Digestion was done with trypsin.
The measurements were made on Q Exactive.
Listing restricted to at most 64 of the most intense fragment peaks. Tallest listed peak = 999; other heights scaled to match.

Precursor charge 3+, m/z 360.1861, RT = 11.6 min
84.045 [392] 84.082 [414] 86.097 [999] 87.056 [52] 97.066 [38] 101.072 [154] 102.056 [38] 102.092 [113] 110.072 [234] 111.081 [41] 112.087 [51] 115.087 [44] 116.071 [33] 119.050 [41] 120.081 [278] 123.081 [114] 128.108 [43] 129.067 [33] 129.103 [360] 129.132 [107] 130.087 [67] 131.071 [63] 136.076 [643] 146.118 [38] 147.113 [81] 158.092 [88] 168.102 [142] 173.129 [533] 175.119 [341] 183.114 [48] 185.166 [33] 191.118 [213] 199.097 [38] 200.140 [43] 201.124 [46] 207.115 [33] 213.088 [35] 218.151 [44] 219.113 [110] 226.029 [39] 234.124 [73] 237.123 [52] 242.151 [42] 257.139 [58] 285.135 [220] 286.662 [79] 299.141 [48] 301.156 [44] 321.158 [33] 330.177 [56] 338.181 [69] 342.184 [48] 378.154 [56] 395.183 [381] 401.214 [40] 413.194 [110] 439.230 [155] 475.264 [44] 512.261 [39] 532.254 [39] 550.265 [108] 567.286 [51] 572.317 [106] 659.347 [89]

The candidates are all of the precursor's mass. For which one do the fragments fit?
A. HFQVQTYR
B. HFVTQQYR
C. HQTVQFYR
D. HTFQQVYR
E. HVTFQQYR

Answer: A
b and y ion matches: 7 for A, 3 for B, 2 for C, 2 for D and 2 for E.

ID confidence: very strong, 99%
Ions assigned:
175.119: y1 +R
338.181: y2 +Y
439.230: y3 +T
567.286: y4 +Q
285.135: b2 +HF
413.194: b3 +Q
512.261: b4 +V
158.092: y1-NH3
321.158: y2-NH3
550.265: y4-NH3
395.183: b3-H2O
257.139: a2
84.045: Q-NH3 immonium
101.072: Q immonium
110.072: H immonium
112.087: R-NH3 immonium
120.081: F immonium
136.076: Y immonium